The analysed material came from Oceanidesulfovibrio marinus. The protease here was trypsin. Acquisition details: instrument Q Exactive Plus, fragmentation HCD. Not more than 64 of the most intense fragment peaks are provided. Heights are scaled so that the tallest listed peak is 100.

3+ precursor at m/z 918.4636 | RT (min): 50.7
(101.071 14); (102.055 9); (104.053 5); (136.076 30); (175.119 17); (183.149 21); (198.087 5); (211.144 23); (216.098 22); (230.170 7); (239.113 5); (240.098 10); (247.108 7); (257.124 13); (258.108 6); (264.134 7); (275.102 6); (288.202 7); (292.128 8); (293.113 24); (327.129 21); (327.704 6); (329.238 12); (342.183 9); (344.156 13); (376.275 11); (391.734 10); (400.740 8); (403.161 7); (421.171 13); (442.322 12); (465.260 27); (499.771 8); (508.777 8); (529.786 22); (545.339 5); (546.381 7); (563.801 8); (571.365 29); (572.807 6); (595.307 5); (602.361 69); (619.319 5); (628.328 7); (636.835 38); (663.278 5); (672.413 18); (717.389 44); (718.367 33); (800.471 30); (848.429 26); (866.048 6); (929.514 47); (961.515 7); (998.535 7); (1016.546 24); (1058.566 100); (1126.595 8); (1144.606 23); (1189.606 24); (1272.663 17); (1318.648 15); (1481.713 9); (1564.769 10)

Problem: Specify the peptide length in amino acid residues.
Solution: Peptide length = 22 residues.

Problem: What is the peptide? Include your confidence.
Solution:
1. (tmt)-VLETQESQQYEMPLMN(deam)GSGILR: 0.99

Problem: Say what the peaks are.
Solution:
mz,ion
175.119,y1
288.202,y2
545.339,y5
602.361,y6
717.389,y7
848.429,y8
961.515,y9
1058.566,y10
529.786,y10^2
1189.606,y11
595.307,y11^2
1318.648,y12
1481.713,y13
329.238,b1
442.322,b2
571.365,b3
672.413,b4
800.471,b5
929.514,b6
1016.546,b7
1144.606,b8
1272.663,b9
1564.769,b11
998.535,b7-H2O
1126.595,b8-H2O
183.149,int PL-CO
198.087,int SQ-H2O
211.144,int PL
216.098,int SQ
240.098,int QE-H2O
257.124,int QQ
258.108,int QE
264.134,int QY-CO
275.102,int YE-H2O
292.128,int QY
293.113,int YE
342.183,int MPL
344.156,int SQQ
403.161,int QYE-H2O
421.171,int QYE
101.071,imm. Q
102.055,imm. E
104.053,imm. M
136.076,imm. Y
230.170,intact tag